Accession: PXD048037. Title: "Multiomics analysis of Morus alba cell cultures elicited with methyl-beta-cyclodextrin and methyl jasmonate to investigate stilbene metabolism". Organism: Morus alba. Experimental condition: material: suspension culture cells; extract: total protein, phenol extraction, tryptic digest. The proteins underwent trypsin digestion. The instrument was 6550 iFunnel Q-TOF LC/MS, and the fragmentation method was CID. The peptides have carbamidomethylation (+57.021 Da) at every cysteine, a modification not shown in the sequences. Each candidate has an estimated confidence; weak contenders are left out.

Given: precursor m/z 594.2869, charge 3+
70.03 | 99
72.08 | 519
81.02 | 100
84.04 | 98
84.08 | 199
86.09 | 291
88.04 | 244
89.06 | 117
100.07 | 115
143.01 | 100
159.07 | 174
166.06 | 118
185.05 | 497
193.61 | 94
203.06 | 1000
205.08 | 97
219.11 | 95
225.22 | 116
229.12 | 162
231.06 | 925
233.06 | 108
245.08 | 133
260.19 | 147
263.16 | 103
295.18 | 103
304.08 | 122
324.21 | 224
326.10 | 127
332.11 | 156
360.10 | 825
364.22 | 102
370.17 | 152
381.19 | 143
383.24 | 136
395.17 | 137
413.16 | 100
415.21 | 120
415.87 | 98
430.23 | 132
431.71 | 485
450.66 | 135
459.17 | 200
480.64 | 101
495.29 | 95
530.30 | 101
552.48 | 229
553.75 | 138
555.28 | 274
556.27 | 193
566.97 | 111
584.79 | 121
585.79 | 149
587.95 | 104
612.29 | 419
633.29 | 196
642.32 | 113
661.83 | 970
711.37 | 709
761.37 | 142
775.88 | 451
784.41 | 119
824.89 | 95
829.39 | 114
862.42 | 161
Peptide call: DDEVVDFVTKDDVER
Confidence in the match: 0.90
Also possible: none
Elemental formula: C75H117N19O31; Calculated monoisotopic mass: 1779.8163 Da; Intensity explained: 57%; Protein: Inosine-5'-monophosphate dehydrogenase (L484_019247, W9RD41); Measured neutral mass: 1779.839 Da; Stretches of unproven order: D6-V8, D11-R15
Identified fragments: 633.29: y5; 761.37: y6; 381.19: y6 2+; 862.42: y7; 431.71: y7 2+; 612.29: y10 2+; 661.83: y11 2+; 711.37: y12 2+; 775.88: y13 2+; 231.06: b2; 360.10: b3; 459.17: b4; 824.89: y14-NH3 2+; 203.06: a2; 332.11: a3; 229.12: int. EV; 72.08: V immonium; 84.04: E-H2O immonium; 84.08: K-NH3 immonium; 88.04: D immonium